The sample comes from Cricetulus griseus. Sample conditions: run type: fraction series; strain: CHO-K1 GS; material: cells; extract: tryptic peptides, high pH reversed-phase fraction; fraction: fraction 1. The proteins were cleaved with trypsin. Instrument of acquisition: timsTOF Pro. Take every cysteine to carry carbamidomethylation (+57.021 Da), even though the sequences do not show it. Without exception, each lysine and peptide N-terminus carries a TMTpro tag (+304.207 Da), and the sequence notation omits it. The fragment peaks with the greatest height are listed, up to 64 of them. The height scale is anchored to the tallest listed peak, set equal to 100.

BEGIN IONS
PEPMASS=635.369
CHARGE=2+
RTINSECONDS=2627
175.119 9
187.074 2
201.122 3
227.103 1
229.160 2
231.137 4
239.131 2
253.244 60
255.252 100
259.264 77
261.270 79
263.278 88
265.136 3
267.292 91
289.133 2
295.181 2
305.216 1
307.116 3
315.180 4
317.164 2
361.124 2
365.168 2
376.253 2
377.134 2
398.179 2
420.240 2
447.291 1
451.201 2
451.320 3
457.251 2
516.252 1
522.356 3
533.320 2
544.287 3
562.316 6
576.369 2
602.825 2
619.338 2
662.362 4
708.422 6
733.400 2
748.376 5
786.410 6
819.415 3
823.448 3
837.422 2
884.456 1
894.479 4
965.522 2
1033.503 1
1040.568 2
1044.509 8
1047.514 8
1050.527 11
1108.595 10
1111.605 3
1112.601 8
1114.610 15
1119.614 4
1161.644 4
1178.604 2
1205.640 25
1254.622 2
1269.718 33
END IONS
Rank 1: AADGEAK
Match confidence: favoured
Close rivals: n/a
Peak identities: 305.216 -> whole tag, 376.253 -> b(1)+, 447.291 -> b(2)+, 451.320 -> y(1)+, 522.356 -> y(2)+, 562.316 -> b(3)+, 619.338 -> b(4)+, 708.422 -> y(4)+, 748.376 -> b(5)+, 819.415 -> b(6)+, 823.448 -> y(5)+, 894.479 -> y(6)+